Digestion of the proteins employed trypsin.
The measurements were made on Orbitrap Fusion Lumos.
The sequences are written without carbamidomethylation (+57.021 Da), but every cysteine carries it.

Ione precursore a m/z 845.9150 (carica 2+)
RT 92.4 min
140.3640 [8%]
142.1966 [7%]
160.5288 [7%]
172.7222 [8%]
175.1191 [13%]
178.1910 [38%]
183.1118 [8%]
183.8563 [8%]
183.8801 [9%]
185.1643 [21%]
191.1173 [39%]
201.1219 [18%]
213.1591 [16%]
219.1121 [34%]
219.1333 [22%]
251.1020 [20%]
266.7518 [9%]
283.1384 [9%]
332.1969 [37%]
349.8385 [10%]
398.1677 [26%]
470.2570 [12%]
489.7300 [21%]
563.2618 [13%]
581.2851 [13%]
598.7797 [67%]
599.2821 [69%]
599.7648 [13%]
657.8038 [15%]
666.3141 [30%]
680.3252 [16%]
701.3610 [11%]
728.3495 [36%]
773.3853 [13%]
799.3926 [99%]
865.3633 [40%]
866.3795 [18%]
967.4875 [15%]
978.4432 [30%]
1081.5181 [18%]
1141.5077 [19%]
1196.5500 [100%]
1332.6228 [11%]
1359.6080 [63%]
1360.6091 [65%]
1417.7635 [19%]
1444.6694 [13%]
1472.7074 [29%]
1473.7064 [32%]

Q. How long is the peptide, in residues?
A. Residues: 15.

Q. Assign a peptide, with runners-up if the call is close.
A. AFLMQHAPANDYLVT (0.99)

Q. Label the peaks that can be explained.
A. {"185.16": "int. LV-CO", "191.12": "a2", "201.12": "y2-H2O", "213.16": "int. LV", "219.11": "b2", "219.13": "y2", "283.14": "int. PAN", "332.20": "b3", "398.17": "int. PAND", "598.78": "b11^2", "599.28": "b11^2 isotope", "680.33": "y12^2", "728.35": "b6", "799.39": "b7", "967.49": "b9", "1081.52": "b10", "1196.55": "b11", "1359.61": "b12", "1360.61": "b12 isotope", "1472.71": "b13", "1473.71": "b13 isotope"}

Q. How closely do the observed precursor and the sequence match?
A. The error is -1.8 ppm relative to the theoretical m/z of 845.9165.